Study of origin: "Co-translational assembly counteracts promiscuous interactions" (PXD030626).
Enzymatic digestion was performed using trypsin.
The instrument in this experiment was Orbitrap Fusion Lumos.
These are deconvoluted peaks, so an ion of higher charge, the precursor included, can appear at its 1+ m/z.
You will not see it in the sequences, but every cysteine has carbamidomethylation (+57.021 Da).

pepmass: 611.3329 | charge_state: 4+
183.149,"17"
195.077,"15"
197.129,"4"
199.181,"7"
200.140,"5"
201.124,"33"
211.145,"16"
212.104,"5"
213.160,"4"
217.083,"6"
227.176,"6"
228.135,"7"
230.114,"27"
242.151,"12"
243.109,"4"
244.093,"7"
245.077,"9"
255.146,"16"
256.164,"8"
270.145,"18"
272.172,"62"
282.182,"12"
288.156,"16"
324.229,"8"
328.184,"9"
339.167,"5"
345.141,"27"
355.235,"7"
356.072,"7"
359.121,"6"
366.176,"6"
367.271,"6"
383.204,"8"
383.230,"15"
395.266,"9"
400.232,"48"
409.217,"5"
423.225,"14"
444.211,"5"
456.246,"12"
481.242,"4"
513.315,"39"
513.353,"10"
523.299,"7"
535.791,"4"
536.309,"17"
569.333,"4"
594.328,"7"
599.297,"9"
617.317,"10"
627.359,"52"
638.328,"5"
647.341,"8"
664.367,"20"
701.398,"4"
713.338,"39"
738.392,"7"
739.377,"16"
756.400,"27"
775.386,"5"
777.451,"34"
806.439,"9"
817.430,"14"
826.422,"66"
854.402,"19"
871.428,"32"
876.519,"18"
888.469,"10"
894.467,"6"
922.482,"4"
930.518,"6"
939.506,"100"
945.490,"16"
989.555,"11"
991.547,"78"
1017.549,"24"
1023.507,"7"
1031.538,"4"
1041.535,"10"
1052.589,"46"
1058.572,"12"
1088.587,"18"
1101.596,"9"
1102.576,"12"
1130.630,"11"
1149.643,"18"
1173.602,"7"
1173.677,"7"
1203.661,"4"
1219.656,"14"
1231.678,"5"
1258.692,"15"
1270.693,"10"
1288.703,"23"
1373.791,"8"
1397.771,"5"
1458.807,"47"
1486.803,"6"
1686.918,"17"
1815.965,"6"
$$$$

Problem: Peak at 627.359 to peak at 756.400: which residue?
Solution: The spacing comes out at 129.041. That corresponds to glutamate (E), residue mass 129.043.

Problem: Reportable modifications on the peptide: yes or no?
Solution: None.

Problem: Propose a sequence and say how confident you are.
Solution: SLSLIAAHSHITGLGLDENLQPR
Confidence: very high
Could also be: -

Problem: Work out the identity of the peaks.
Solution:
* 201.124 = b2
* 228.135 = int(GLG)
* 255.146 = y2-NH3
* 256.164 = int(IAA)
* 270.145 = b3-H2O
* 272.172 = y2
* 288.156 = b3
* 359.121 = int(DEN)
* 383.204 = y3-NH3
* 383.230 = b4-H2O
* 400.232 = y3
* 409.217 = int(HITG)
* 513.315 = y4
* 627.359 = y5
* 701.398 = b14^2
* 738.392 = y6-H2O
* 739.377 = y6-NH3
* 756.400 = y6
* 777.451 = b16-H2O^2
* 854.402 = y7-NH3
* 871.428 = y7
* 989.555 = a10
* 1017.549 = b10
* 1041.535 = y9
* 1130.630 = b11
* 1231.678 = b12
* 1270.693 = b13-H2O
* 1288.703 = b13
* 1458.807 = b15
* 1686.918 = b17
* 1815.965 = b18